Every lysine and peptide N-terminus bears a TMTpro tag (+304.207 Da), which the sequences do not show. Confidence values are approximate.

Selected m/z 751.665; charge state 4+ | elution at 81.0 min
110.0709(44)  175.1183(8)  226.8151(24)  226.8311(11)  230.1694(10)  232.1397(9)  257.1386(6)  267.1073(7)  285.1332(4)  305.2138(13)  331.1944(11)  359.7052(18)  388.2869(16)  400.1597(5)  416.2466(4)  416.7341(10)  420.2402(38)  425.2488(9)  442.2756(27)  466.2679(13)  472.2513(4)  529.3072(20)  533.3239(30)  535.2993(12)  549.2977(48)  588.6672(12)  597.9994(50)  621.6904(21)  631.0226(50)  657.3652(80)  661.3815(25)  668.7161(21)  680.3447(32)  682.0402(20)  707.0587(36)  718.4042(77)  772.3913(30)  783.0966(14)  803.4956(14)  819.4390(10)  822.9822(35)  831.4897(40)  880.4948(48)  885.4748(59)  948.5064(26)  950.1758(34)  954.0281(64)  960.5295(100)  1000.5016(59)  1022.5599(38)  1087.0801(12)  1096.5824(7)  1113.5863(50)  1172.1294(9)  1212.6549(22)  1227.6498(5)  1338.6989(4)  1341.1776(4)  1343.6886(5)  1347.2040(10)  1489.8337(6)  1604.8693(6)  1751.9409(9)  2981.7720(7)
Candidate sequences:
1) DIQGLEHFDKVIDIDQSPIGR, almost certain, 99%
Mods: only the fixed ones; Elemental formula: C121[13C]14H217N31[15N]4O41; Calculated monoisotopic mass: 3002.6322 Da; Matched intensity: 81%; Cleavages seen: 19 of 20; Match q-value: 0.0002; Residues whose order the peaks leave open: P18-I19
Fragment assignments:
960.5295  b6
657.3652  y6
718.4042  b4
954.0281  y14(2+)
885.4748  y8
1000.5016  y9
1113.5863  y10
597.9994  b10(3+)
631.0226  b11(3+)
880.4948  y13(2+)
549.2977  b7(2+)
110.0709  imm(H)
831.4897  b5
1022.5599  y15(2+)
420.2402  b1
707.0587  b13(3+)
822.9822  y12(2+)
680.3447  b9(2+)
533.3239  b2
772.3913  y7
442.2756  y4
661.3815  b3
1212.6549  y11
668.7161  b12(3+)
529.3072  y5
682.0402  y15(3+)
803.4956  a5
783.0966  b15(3+)
305.2138  whole tag
1087.0801  y16(2+)
1172.1294  y18(2+)
425.2488  y4-17
232.1397  y2
175.1183  y1
267.1073  int(EH)
257.1386  int(HF-28)
400.1597  int(HFD)
285.1332  int(HF)

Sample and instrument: Digestion: trypsin. Acquisition was done on Orbitrap Fusion Lumos.